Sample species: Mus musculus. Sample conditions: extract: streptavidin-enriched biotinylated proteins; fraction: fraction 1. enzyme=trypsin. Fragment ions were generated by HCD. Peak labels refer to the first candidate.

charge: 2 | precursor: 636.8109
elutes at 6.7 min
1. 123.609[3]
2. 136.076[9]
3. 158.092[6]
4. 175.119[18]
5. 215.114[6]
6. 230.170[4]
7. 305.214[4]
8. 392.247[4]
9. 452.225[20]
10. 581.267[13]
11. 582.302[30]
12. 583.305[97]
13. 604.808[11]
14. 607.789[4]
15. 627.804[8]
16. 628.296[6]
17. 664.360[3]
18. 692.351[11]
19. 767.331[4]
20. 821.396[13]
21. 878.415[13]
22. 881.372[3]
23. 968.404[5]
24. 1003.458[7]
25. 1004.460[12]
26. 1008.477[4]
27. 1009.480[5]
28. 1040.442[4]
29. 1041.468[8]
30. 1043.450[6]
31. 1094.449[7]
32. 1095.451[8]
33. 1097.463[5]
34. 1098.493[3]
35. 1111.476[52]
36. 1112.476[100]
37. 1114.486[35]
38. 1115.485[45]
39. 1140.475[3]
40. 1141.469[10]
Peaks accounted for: imm Y at 136.076, y1-NH3 at 158.092, y1 at 175.119, y2-NH3 at 215.114, tag ion at 305.214, b1 at 392.247, y4 at 452.225, y5 at 581.267, p-H2O(2+) at 627.804, p-NH3(2+) at 628.296, a4 at 664.360, b4 at 692.351, y7 at 767.331, b5 at 821.396, b6 at 878.415, y8 at 881.372, b8 at 1098.493
Proposed peptides:
  [TMTpro]-SNGEEGYGR [almost certain, 99%]
Elemental formula: C46[13C]7H82N14[15N]2O20
Cleavages seen: 6 of 8
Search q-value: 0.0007
From protein: Anaphase-promoting complex subunit 5 (Anapc5, Q8BTZ4)
Protein positions: 275-283
Protein's organism: Mus musculus
Measured neutral mass: 1271.607 Da
Order taken from the database: G3-E4, Y7-G8